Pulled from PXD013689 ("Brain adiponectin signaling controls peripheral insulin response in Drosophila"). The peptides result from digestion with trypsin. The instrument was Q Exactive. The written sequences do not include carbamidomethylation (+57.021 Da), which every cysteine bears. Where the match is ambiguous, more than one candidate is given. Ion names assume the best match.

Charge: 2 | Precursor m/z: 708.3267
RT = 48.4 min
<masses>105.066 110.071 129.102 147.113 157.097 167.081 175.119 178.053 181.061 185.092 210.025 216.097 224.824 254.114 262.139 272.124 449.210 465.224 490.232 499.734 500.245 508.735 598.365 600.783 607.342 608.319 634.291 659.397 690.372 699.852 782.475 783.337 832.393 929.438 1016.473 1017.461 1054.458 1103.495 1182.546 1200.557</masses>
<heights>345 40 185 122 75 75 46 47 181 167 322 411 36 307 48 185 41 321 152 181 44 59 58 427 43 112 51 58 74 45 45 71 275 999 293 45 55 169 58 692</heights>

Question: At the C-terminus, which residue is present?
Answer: The residue is lysine (K).

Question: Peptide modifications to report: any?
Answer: The answer is no.

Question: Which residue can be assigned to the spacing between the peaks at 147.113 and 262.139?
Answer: The separation is 115.026, consistent with aspartate (D) at residue mass 115.027.

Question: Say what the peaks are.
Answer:
* 147.113 = y1
* 262.139 = y2
* 490.232 = y4
* 634.291 = y6
* 832.393 = y8
* 929.438 = y9
* 465.224 = y9^2
* 1016.473 = y10
* 508.735 = y10^2
* 1103.495 = y11
* 1200.557 = y12
* 600.783 = y12^2
* 216.097 = b2
* 129.102 = y1-H2O
* 499.734 = y10-H2O^2
* 1182.546 = y12-H2O
* 157.097 = internal PS-CO
* 167.081 = internal PS-H2O
* 185.092 = internal PS
* 254.114 = internal PSS-H2O
* 272.124 = internal PSS

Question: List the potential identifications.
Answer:
  SQPSSPPTGSPMDK, 99%

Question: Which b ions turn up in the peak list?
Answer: b2.